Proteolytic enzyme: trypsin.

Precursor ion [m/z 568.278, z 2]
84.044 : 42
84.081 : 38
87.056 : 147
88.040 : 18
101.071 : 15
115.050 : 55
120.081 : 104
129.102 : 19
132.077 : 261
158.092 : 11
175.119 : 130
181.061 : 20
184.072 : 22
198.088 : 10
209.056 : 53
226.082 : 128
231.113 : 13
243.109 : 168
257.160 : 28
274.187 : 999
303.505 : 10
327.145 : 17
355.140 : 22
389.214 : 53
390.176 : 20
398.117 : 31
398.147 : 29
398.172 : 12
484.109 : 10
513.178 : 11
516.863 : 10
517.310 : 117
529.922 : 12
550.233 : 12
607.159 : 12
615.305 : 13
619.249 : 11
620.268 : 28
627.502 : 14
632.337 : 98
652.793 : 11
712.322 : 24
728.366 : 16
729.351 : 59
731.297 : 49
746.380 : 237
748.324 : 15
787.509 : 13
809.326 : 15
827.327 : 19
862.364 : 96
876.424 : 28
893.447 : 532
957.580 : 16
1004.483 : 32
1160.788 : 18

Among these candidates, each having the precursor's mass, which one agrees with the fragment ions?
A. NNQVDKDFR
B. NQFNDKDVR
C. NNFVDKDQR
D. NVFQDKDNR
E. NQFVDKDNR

Answer: B
Looking at matched b and y ions, we get 1 for A, 11 for B, 1 for C, 1 for D and 5 for E.

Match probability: 99%
Fragment matches: y2 274.187; y7 893.447; y6 746.380; b2 243.109; a1 87.056; y1 175.119; b2-NH3 226.082; y4 517.310; imm F 120.081; y5 632.337; b7 862.364; y6-NH3 729.351; y3 389.214; imm Q-NH3 84.044; imm K-NH3 84.081; y8-NH3 1004.483; y2-NH3 257.160; y7-NH3 876.424; b3 390.176; imm D 88.040; y6-H2O 728.366; imm Q 101.071; y5-NH3 615.305; y1-NH3 158.092; b5 619.249